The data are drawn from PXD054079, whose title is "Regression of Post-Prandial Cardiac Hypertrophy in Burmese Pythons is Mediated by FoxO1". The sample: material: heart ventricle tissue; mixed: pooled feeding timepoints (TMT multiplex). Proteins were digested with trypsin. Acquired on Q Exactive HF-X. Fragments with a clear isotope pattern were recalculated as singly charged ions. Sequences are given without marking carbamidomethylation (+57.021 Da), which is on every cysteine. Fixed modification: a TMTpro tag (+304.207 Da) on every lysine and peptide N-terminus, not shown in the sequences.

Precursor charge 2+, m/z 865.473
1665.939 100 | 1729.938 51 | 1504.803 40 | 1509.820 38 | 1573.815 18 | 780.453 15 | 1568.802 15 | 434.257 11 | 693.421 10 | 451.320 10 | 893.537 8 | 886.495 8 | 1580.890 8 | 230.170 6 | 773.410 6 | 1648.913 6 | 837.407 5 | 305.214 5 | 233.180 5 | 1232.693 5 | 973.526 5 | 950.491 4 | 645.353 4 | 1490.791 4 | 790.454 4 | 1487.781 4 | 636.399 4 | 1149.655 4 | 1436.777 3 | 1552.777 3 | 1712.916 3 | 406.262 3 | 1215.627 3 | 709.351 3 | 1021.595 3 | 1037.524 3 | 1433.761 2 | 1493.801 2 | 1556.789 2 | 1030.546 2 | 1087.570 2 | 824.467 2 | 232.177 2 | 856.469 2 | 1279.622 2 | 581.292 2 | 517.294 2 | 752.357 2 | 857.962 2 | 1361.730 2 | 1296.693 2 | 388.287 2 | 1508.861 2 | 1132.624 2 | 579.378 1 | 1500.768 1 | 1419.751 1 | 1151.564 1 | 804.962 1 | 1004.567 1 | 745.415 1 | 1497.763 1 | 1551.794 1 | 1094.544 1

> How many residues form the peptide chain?
10 amino acid residues.

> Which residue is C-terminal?
K = lysine.

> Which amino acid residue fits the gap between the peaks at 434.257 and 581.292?
Subtraction gives 147.035, which matches the residue mass of methionine (M) with oxidation (147.035).

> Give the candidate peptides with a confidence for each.
- EM(+15.99)QQLSGGQK, almost certain

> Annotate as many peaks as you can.
305.214 → whole tag
406.262 → a1
434.257 → b1
451.320 → y1
517.294 → b2-CH4SO
579.378 → y2
581.292 → b2
636.399 → y3
645.353 → b3-CH4SO
693.421 → y4
709.351 → b3
773.410 → b4-CH4SO
780.453 → y5
837.407 → b4
856.469 → parent-H2O²⁺
886.495 → b5-CH4SO
893.537 → y6
950.491 → b5
973.526 → b6-CH4SO
1004.567 → y7-NH3
1021.595 → y7
1030.546 → b7-CH4SO
1037.524 → b6
1087.570 → b8-CH4SO
1094.544 → b7
1132.624 → y8-NH3
1149.655 → y8
1151.564 → b8
1215.627 → b9-CH4SO
1232.693 → y9-CH4SO
1279.622 → b9
1296.693 → y9
1729.938 → parent